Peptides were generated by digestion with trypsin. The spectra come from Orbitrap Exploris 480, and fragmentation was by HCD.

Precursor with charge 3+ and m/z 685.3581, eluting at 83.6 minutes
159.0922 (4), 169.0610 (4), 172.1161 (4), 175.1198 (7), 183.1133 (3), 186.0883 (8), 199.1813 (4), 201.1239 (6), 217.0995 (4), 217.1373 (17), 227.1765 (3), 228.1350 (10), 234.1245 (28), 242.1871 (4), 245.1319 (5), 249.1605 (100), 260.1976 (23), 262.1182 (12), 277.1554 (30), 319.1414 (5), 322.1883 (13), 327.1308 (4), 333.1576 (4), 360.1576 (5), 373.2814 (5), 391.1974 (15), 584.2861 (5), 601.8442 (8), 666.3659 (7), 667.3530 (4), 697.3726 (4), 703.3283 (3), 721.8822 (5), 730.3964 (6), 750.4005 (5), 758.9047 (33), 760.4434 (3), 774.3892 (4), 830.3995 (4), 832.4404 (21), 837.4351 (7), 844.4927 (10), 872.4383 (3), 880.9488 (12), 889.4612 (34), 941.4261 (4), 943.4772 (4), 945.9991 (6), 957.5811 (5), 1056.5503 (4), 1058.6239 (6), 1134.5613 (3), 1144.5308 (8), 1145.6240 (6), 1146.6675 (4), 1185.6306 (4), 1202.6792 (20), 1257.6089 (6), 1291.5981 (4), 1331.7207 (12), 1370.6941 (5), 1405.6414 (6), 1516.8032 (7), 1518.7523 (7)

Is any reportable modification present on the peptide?
No modifications to list.

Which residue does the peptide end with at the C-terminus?
The residue is lysine (K).

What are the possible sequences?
{"YLNFGQEGSTLGREEILK": 0.99}

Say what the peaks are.
- a2, 249.1605
- y16^2, 889.4612
- y14^2, 758.9047
- b2, 277.1554
- int. NF-CO, 234.1245
- y2, 260.1976
- y15^2, 832.4404
- y11, 1202.6792
- b3, 391.1974
- y12, 1331.7207
- y16-NH3^2, 880.9488
- int. NF, 262.1182
- int. LN, 228.1350
- y7, 844.4927
- y11^2, 601.8442
- int. GQ, 186.0883
- y12^2, 666.3659
- y14, 1516.8032
- y13^2, 730.3964
- y9, 1058.6239
- y17^2, 945.9991
- y8, 957.5811
- int. NFG, 319.1414
- y3, 373.2814
- y13-NH3^2, 721.8822
- y2-H2O, 242.1871
- int. IL-CO, 199.1813
- int. FGQ, 333.1576
- int. IL, 227.1765

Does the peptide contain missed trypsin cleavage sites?
n = 1; after R13.

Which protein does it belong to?
Glyoxylate reductase/hydroxypyruvate reductase (A0A8R1WG92), residues 70 to 87; it is shared, with other genes numbering 1.

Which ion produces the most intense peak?
The peak at m/z 249.1605 is a2: the first 2 residues (YL), charge 1+, minus CO.